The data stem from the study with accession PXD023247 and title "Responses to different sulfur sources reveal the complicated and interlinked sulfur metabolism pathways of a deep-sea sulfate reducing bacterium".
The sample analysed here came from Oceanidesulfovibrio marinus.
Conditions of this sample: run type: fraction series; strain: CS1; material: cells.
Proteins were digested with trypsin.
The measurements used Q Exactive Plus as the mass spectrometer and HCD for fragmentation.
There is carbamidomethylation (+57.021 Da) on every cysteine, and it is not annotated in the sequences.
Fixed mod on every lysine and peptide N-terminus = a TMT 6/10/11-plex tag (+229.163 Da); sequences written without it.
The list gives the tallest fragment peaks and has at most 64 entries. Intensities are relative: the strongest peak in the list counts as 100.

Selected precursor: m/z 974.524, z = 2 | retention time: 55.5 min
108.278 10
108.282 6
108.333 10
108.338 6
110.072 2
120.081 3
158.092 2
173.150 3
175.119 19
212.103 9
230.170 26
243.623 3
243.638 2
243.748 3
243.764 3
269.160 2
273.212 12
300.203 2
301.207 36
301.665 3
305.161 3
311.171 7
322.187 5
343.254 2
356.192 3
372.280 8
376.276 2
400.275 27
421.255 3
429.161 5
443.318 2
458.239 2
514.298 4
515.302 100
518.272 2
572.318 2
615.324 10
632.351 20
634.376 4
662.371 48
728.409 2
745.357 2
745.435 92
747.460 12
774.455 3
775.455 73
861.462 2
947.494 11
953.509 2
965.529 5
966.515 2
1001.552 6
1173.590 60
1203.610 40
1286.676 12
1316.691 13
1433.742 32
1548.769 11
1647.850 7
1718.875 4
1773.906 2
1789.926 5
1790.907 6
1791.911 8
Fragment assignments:
- 120.081: immonium F
- 158.092: y1-17
- 175.119: y1
- 212.103: internal PN
- 230.170: cleaved tag
- 273.212: a1
- 301.207: b1
- 305.161: y2-17
- 311.171: internal PNV
- 322.187: y2
- 372.280: a2
- 400.275: b2
- 421.255: y3
- 429.161: internal PESD
- 458.239: internal PNVF
- 515.302: b3
- 518.272: y4-17
- 615.324: y5-17
- 632.351: y5
- 634.376: a4
- 662.371: b4
- 728.409: y6-17
- 745.435: y6
- 747.460: a5
- 775.455: b5
- 947.494: y8
- 1001.552: b7
- 1173.590: y10
- 1203.610: b9
- 1286.676: y11
- 1316.691: b10
- 1433.742: y12
- 1548.769: y13
- 1647.850: y14
First choice: AVDFLPESDIPNVFR, secure
Modifications: only the fixed ones | Cleavages seen: 11 of 14 | Measured neutral mass: 1947.033 Da